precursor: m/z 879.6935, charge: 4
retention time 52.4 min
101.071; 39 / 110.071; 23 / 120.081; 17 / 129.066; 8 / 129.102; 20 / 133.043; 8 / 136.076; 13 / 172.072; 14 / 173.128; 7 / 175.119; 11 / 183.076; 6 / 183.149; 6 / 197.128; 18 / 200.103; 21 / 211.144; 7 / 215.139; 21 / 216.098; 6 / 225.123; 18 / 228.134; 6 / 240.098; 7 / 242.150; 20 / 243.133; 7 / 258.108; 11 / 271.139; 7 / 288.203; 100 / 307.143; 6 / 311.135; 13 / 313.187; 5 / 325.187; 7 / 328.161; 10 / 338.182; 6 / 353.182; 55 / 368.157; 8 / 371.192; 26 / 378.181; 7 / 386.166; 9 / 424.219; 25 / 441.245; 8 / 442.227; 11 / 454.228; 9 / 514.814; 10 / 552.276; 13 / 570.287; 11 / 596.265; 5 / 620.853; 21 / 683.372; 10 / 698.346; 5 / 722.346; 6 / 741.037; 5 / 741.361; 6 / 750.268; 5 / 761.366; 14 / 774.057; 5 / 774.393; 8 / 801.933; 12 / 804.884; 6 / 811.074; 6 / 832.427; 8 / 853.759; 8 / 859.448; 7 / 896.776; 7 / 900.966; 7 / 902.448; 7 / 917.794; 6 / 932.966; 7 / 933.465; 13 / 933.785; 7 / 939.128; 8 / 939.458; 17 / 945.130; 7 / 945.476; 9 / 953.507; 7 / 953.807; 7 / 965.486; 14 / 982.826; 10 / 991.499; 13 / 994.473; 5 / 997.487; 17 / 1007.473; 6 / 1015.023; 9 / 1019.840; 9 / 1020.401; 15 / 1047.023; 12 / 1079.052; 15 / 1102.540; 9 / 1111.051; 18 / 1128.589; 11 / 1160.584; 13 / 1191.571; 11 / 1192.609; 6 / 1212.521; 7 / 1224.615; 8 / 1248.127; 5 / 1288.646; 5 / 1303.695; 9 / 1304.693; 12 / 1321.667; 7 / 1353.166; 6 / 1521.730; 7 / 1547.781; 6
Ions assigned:
175.119	y1
288.203	y2
514.814	y9(2+)
620.853	y11(2+)
801.933	y14(2+)
859.448	y15(2+)
932.966	y16(2+)
997.487	y17(2+)
1047.023	y18(2+)
698.346	y18(3+)
1111.051	y19(2+)
741.037	y19(3+)
1160.584	y20(2+)
774.057	y20(3+)
1224.615	y21(2+)
1288.646	y22(2+)
1353.166	y23(2+)
902.448	y23(3+)
945.130	y24(3+)
982.826	y25(3+)
243.133	b2
371.192	b3
442.227	b4
570.287	b5
683.372	b6
900.966	y16-CH4SO(2+)
965.486	y17-CH4SO(2+)
1015.023	y18-CH4SO(2+)
1079.052	y19-CH4SO(2+)
1102.540	y19-NH3(2+)
1128.589	y20-CH4SO(2+)
1192.609	y21-CH4SO(2+)
225.123	b2-H2O
353.182	b3-H2O
424.219	b4-H2O
552.276	b5-H2O
215.139	a2
200.103	internal QA
228.134	internal QV
240.098	internal QE-H2O
242.150	internal LQ
258.108	internal QE
313.187	internal LQA
328.161	internal QAQ
368.157	internal QEQ-H2O
386.166	internal QEQ
441.245	internal LQAQ
101.071	Q immonium
774.393	y20(3+) isotope
933.465	y16(2+) isotope
Interpretation: ELQAQLQEQQVQVEM(ox)DM(ox)SKPDLTAALRDIR
Chance of being right: 99%
Lower-ranked matches: none close
Elemental formula: C146H247N43O53S2 | Calculated mass: 3514.7396 Da | Error: +1.5 ppm | Explained intensity: 61% | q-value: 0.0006 | Protein: Desmin (DES, P17661) | Observed mass: 3514.745 Da

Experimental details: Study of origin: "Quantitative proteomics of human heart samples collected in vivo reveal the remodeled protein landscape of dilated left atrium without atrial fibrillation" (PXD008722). The sample is from Homo sapiens. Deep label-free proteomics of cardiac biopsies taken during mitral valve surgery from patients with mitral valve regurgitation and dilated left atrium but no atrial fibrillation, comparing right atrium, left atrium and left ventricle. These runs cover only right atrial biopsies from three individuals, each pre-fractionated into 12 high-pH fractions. The sample: material: right atrium biopsy; clinical group: mitral valve regurgitation; fraction: 4. Digest: trypsin. Recorded with HCD fragmentation (instrument: Q Exactive).